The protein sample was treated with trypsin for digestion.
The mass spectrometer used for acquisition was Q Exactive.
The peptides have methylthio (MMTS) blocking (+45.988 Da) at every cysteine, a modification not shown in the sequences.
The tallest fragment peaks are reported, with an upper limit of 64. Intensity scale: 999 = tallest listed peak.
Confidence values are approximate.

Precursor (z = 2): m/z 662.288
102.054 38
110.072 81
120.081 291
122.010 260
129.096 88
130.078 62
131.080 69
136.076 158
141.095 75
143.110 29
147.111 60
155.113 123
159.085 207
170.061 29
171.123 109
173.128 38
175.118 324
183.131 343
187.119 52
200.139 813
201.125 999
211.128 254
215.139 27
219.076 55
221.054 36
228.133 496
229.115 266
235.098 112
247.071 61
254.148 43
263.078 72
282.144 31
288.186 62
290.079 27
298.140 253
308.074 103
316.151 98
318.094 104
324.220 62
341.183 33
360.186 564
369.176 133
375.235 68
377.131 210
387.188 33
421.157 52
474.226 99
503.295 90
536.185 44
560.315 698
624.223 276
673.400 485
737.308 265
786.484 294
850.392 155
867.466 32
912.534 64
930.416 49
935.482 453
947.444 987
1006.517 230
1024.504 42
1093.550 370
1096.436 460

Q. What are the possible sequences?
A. NLCPLICDGQR [99%]

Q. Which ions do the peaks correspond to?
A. 175.12 y1, 200.14 a2, 228.13 b2, 377.13 b3, 474.23 y8++, 624.22 y5, 737.31 y6, 850.39 y7, 930.42 y8-NH3, 947.44 y8, 1096.44 y9
Apparently also in the isolation window: DLSACLLGQSLR [z=2] - 316.15 b3, 375.24 y3, 387.19 b4, 503.30 y4, 536.19 b5, 560.32 y5, 673.40 y6, 786.48 y7, 935.48 y8, 1006.52 y9, 1093.55 y10